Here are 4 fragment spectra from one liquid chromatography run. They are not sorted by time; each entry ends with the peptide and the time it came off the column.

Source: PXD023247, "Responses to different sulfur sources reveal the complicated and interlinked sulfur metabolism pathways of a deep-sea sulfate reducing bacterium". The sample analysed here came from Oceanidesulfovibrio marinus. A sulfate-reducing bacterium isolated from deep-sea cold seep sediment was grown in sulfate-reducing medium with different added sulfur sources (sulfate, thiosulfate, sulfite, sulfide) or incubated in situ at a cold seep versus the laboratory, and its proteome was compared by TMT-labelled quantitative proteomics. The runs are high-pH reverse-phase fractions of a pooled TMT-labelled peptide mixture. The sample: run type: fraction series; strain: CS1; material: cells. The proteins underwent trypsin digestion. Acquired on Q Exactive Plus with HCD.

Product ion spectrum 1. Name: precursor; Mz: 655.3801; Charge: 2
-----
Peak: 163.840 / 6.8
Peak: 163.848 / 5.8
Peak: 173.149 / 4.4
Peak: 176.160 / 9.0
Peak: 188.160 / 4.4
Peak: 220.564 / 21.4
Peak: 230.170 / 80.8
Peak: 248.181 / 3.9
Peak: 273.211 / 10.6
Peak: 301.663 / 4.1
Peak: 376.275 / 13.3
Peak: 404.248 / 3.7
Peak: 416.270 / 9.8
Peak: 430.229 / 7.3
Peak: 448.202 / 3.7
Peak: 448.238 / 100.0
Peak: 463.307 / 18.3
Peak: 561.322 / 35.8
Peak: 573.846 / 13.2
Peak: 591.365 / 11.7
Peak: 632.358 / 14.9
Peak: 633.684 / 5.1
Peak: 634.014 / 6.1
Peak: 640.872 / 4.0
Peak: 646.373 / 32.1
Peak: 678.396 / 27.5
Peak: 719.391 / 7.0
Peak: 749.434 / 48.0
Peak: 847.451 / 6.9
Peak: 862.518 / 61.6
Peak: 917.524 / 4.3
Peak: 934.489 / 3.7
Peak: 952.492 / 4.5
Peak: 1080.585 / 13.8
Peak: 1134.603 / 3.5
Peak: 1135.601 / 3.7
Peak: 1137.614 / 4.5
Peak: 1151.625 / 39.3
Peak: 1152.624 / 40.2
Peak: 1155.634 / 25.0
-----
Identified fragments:
376.275 → y1
463.307 → y2
591.365 → y3
678.396 → y4
749.434 → y5
862.518 → y6
448.238 → b1
561.322 → b2
632.358 → b3
719.391 → b4
847.451 → b5
934.489 → b6
646.373 → prec-18^2
230.170 → intact tag
Top candidate: (+229.16)-W(+31.99)IASQSK(+229.16) (prob. 0.90)
tR = 19.6 min

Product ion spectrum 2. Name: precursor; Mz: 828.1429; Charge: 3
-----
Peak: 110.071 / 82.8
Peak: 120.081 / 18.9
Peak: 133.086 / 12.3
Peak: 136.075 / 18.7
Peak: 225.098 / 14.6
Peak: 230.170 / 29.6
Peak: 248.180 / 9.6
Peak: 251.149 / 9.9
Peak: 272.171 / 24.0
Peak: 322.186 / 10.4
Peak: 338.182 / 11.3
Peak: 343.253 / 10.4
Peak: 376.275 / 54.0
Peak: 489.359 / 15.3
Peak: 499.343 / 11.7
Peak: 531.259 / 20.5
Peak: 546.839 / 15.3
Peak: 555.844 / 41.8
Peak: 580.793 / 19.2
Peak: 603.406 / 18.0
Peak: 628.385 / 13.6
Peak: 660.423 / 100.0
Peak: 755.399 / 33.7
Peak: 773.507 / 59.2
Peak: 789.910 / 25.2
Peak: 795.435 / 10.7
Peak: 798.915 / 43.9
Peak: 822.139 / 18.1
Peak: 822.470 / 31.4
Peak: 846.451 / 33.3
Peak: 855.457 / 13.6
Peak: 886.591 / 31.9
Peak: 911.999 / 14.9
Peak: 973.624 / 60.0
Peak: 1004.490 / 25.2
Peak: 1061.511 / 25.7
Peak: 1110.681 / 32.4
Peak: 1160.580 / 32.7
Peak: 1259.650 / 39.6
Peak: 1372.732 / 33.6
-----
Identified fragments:
376.275 → y1
489.359 → y2
603.406 → y3
660.423 → y4
773.507 → y5
886.591 → y6
973.624 → y7
1110.681 → y8
555.844 → y8^2
343.253 → b1
499.343 → b3
628.385 → b4
1004.490 → b7
1061.511 → b8
1160.580 → b9
1259.650 → b10
1372.732 → b11
755.399 → b12^2
798.915 → b13^2
855.457 → b14^2
911.999 → b15^2
546.839 → y8-18^2
789.910 → b13-18^2
846.451 → b14-18^2
822.139 → prec-18^3
822.470 → prec-17^3
225.098 → int. HS
251.149 → int. IH
338.182 → int. IHS
110.071 → imm. H
230.170 → intact tag
Top candidate: (+229.16)-LGVETC(+57.02)DGVVIHSLIGNLK(+229.16) (prob. 0.99)
tR = 52.2 min

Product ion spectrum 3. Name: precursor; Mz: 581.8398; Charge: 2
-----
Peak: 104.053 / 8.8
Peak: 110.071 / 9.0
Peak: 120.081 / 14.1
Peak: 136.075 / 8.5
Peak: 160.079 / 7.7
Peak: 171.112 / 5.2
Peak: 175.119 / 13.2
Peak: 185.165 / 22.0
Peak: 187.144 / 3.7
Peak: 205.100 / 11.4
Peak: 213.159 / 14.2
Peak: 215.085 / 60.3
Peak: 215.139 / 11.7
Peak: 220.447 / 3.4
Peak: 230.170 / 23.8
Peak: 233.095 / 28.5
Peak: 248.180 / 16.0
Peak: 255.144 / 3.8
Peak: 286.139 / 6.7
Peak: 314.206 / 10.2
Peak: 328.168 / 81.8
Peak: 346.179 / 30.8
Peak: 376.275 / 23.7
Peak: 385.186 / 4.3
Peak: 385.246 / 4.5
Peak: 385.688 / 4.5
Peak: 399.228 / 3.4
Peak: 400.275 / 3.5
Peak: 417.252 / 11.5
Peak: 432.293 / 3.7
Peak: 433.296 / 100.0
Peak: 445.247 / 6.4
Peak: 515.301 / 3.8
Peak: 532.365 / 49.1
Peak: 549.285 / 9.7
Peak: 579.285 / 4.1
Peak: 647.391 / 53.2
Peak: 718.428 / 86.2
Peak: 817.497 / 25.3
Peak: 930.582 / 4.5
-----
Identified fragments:
376.275 → y1
433.296 → y2
532.365 → y3
647.391 → y4
718.428 → y5
817.497 → y6
930.582 → y7
233.095 → b2
346.179 → b3
445.247 → b4
215.085 → b2-18
328.168 → b3-18
205.100 → a2
417.252 → a4
171.112 → int. VA
185.165 → int. LV-28
187.144 → int. TL-28
213.159 → int. LV
215.139 → int. TL
286.139 → int. VAD
314.206 → int. TLV
385.246 → int. TLVA
104.053 → imm. M
230.170 → intact tag
Top candidate: MTLVADVGK(+229.16) (prob. 0.99)
tR = 30.9 min

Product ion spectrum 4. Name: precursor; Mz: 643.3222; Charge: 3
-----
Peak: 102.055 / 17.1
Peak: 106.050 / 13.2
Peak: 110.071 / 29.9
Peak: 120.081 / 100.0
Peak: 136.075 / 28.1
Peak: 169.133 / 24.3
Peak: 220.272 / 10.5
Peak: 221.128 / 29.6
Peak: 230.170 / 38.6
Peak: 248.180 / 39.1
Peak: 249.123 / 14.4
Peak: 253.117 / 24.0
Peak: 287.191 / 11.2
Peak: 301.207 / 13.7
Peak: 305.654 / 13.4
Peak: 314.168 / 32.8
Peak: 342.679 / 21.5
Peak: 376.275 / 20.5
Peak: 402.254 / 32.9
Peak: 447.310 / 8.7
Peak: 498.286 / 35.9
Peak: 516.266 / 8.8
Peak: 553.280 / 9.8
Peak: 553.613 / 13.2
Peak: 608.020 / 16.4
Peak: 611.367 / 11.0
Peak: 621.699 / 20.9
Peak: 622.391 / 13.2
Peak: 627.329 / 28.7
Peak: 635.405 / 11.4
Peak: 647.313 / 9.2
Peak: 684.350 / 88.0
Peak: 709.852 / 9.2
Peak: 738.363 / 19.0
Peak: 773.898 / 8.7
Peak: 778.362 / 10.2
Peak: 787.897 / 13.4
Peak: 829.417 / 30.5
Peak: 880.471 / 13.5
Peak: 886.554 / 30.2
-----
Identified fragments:
106.050 → y1
253.117 → y2
647.313 → y6
287.191 → b1
498.286 → b3
627.329 → b4
684.350 → b5
880.471 → b7
709.852 → b11^2
738.363 → b12^2
787.897 → b13^2
829.417 → b14-18^2
221.128 → int. TF-28
249.123 → int. TF
102.055 → imm. E
110.071 → imm. H
120.081 → imm. F
136.075 → imm. Y
230.170 → intact tag
Top candidate: (+229.16)-GPNEGPVYTHHGVTFS (prob. 0.99)
tR = 23.5 min